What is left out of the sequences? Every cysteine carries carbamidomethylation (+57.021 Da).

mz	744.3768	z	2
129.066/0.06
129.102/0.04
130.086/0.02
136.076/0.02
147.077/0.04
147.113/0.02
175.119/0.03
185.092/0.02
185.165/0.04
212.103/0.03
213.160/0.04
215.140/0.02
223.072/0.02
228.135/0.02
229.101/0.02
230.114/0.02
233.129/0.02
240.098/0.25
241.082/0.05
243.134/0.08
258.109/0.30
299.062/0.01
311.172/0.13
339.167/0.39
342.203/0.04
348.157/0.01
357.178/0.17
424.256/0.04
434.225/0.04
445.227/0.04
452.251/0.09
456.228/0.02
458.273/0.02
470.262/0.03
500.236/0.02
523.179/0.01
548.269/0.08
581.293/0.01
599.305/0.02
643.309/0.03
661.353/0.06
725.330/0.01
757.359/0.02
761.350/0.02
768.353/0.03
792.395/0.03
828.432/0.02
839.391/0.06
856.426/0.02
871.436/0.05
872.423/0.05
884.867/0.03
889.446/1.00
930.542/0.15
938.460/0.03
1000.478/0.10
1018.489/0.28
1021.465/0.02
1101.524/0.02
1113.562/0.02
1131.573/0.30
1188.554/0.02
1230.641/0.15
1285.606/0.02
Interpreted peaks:
m/z 147.113: y1
m/z 434.225: y4
m/z 548.269: y5
m/z 661.353: y6
m/z 792.395: y7
m/z 889.446: y8
m/z 445.227: y8²⁺
m/z 1018.489: y9
m/z 1131.573: y10
m/z 1230.641: y11
m/z 258.109: b2
m/z 357.178: b3
m/z 470.262: b4
m/z 599.305: b5
m/z 129.102: y1-H2O
m/z 130.086: y1-NH3
m/z 871.436: y8-H2O
m/z 872.423: y8-NH3
m/z 1000.478: y9-H2O
m/z 1113.562: y10-H2O
m/z 240.098: b2-H2O
m/z 241.082: b2-NH3
m/z 339.167: b3-H2O
m/z 452.251: b4-H2O
m/z 581.293: b5-H2O
m/z 230.114: a2
m/z 185.165: internal VL-CO
m/z 213.160: internal VL
m/z 215.140: internal LE-CO
m/z 228.135: internal QV
m/z 229.101: internal PM
m/z 243.134: internal LE
m/z 342.203: internal VLE
m/z 456.228: internal PMLN
Best match: EQVLEPMLNGTEK
How sure: 0.99
Elemental formula: C63H106N16O23S
Monoisotopic mass: 1486.7337 Da
Intensity explained: 80%
Protein match: DNA topoisomerase 2-alpha (TOP2A, P41515)
Precursor neutral mass: 1486.739 Da

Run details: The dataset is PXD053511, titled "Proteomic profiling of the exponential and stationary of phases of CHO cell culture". The sample was taken from Cricetulus griseus. Sample conditions: strain: CHO-K1GS (non-antibody producing); material: cell pellet; medium: CD FortiCHO with 4 mM L-glutamine; treatment: cycloheximide before harvest; dose: 100 µg/ml for 5 min; time: 96 h (exponential phase). The proteins were cleaved with trypsin. Setup: Orbitrap Eclipse, HCD.